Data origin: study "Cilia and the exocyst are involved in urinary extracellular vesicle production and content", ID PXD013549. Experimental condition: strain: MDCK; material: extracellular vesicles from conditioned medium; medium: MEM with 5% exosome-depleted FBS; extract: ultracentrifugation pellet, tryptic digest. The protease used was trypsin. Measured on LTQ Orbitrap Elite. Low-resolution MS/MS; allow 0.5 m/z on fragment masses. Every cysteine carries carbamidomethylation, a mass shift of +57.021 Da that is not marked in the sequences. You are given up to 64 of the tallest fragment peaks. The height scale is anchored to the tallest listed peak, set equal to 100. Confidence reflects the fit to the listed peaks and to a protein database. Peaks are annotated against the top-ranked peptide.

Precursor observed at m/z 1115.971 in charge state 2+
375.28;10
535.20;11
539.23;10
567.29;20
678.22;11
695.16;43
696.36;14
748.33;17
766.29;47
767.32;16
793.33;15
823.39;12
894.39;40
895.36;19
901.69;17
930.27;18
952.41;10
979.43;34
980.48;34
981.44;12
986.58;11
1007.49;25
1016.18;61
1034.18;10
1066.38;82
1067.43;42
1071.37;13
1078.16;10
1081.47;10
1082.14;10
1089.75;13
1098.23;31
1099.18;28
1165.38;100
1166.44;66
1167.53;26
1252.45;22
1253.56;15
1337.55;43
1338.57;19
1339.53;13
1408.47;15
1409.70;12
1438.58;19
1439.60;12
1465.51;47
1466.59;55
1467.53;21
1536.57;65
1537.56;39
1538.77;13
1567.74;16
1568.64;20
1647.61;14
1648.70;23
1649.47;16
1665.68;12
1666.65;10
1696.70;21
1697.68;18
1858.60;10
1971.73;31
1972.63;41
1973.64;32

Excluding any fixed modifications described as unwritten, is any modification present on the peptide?
The answer is no.

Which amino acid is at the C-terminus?
Residue: lysine (K).

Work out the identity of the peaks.
375.28 y3; 535.20 y4; 539.23 a6; 567.29 b6; 678.22 b7-NH3; 695.16 b7; 748.33 b8-H2O; 766.29 b8; 767.32 b8 isotope; 793.33 y6; 823.39 b9; 894.39 b10; 895.36 b10 isotope; 979.43 y7; 1016.18 y19++; 1066.38 b12; 1067.43 b12 isotope; 1071.37 y20-H2O++; 1165.38 y9; 1166.44 y9 isotope; 1252.45 b14; 1253.56 b14 isotope; 1337.55 y11; 1338.57 y11 isotope; 1408.47 y12; 1438.58 b15; 1439.60 b15 isotope; 1465.51 y13; 1536.57 y14; 1537.56 y14 isotope; 1647.61 y15-NH3; 1696.70 b17; 1697.68 b17 isotope; 1858.60 y17; 1971.73 b19; 1972.63 b19 isotope

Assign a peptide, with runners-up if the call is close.
AEATGHQAGAGDGEWEECDIK
Confidence: 0.99

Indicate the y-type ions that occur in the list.
y3, y4, y6, y7, y9, y11, y12, y13, y14, y17 and y19.

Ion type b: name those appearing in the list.
b6, b7, b8, b9, b10, b12, b14, b15, b17 and b19.

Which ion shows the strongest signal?
That's y9 at m/z 1165.38, in other words the last 9 residues (GEWEECDIK), charge 1+.